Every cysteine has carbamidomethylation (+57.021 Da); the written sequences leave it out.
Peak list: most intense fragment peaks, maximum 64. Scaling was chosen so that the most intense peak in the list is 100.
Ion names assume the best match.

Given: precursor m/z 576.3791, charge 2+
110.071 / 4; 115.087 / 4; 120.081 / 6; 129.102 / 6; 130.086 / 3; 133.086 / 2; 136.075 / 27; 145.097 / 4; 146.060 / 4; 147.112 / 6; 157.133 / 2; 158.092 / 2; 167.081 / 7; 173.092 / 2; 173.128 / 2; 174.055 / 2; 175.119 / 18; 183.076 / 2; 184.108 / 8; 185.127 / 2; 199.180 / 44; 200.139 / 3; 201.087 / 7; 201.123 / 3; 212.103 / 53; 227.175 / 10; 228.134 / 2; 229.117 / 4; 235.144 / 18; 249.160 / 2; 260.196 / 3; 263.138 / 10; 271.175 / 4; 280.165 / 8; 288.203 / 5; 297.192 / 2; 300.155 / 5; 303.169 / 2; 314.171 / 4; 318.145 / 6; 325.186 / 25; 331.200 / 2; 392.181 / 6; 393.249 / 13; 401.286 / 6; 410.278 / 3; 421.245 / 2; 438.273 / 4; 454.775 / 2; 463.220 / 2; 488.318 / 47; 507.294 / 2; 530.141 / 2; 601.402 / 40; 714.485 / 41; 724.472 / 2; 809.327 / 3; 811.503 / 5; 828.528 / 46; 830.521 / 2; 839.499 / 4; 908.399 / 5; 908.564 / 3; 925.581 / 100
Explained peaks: {"y1-17": 158.09, "LS-28 internal": 173.13, "y1": 175.12, "PN-28 internal": 184.11, "a2": 199.18, "NL-28 internal": 200.14, "LS internal": 201.12, "PN internal": 212.10, "b2": 227.18, "NL internal": 228.13, "y2-17": 271.18, "y2": 288.20, "LPN internal": 325.19, "y3": 401.29, "a4": 410.28, "b4-17": 421.25, "b4": 438.27, "y4": 488.32, "y5": 601.40, "y6": 714.49, "y7-17": 811.50, "y7": 828.53, "y8": 925.58}
Suggested sequence: ILPNLLSLLR (very strong, 99%)
PTMs: none | Calculated mass: 1150.7438 Da | Precursor mass error: -0.1 ppm | Bond coverage: 8 of 9 | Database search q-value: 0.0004 | Order taken from the database: none

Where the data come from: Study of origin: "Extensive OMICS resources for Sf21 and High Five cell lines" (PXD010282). The study's record names Spodoptera frugiperda and Trichoplusia ni. Conditions of this sample: strain: Sf21; material: cells; extract: tryptic peptides, high pH reversed-phase prefractionated; method: MaxQuant Andromeda peak list, HCD FTMS. The peptides result from digestion with trypsin. Note that fragments of known charge are reported as if singly charged.